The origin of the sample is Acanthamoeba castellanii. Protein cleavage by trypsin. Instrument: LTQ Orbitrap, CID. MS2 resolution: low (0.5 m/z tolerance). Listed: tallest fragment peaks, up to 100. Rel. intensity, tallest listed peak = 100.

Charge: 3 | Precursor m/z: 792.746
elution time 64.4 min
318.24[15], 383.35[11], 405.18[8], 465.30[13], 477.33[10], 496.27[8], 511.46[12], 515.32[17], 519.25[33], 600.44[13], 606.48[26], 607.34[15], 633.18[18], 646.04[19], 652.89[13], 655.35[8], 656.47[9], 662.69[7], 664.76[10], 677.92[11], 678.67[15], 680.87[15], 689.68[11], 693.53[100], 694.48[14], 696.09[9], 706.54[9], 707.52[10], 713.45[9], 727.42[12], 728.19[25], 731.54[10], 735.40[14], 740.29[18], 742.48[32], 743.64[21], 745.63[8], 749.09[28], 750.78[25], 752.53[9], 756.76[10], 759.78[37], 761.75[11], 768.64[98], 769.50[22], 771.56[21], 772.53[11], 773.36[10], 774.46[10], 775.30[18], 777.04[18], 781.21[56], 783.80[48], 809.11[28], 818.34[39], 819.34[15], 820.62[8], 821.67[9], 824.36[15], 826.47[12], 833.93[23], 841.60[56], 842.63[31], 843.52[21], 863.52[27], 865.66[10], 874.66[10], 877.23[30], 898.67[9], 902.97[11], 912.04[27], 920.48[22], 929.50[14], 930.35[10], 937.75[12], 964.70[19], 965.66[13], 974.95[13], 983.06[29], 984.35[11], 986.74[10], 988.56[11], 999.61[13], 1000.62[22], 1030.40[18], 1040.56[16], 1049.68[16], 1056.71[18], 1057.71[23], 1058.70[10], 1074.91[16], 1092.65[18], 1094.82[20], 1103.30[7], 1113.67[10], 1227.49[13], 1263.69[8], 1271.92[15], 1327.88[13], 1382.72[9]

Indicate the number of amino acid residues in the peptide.
Residues: 24.

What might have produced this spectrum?
- LDAITDIVGTIDNATGISSGSLSR, 0.99

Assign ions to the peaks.
693.53 is y7 | 768.64 is y16 2+ | 841.60 is b8 | 818.34 is y17 2+ | 519.25 is y5 | 742.48 is b7 | 877.23 is b18-H2O 2+ | 863.52 is y9 | 606.48 is y6 | 964.70 is y10 | 740.29 is y15 2+ | 633.18 is y13 2+ | 1074.91 is y22 2+ | 694.48 is y7 M+1 | 929.50 is b19 2+ | 965.66 is y10 M+1 | 999.61 is b10 | 689.68 is y14 2+ | 874.66 is y18 2+ | 898.67 is b9 | 496.27 is b5-H2O | 662.69 is b13-H2O 2+